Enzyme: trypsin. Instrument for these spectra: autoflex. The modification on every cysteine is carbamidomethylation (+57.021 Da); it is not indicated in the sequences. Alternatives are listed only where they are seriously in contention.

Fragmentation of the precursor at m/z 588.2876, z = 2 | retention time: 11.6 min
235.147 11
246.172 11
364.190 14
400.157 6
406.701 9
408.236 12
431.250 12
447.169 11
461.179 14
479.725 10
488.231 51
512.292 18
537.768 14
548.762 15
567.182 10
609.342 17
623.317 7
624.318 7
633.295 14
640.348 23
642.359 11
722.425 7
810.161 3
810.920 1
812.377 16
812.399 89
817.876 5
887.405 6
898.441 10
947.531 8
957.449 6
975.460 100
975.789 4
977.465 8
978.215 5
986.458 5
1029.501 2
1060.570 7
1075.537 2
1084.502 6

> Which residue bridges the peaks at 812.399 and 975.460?
Taking the difference yields 163.061, in agreement with tyrosine (Y), residue mass 163.063.

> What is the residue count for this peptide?
Residue count: 10.

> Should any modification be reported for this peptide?
The answer is no.

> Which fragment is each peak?
975.460 y8, 812.399 y7, 488.231 y8++, 640.348 y5, 512.292 y4, 537.768 y9++, 364.190 b3, 408.236 y3-NH3, 479.725 y8-NH3++, 406.701 y7++, 623.317 y5-NH3, 957.449 y8-H2O

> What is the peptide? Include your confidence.
  TVYGDQSLHR 0.99

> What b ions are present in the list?
b3.

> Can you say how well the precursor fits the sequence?
Referenced to the computed m/z of 588.2938, the error is -10.6 ppm.

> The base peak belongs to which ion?
The ion y8 gives the peak at m/z 975.460; it corresponds to the last 8 residues (YGDQSLHR), charge 1+.

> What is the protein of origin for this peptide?
OTU domain-containing protein 1 (OTUD1, Q5VV17), residues 328 to 337.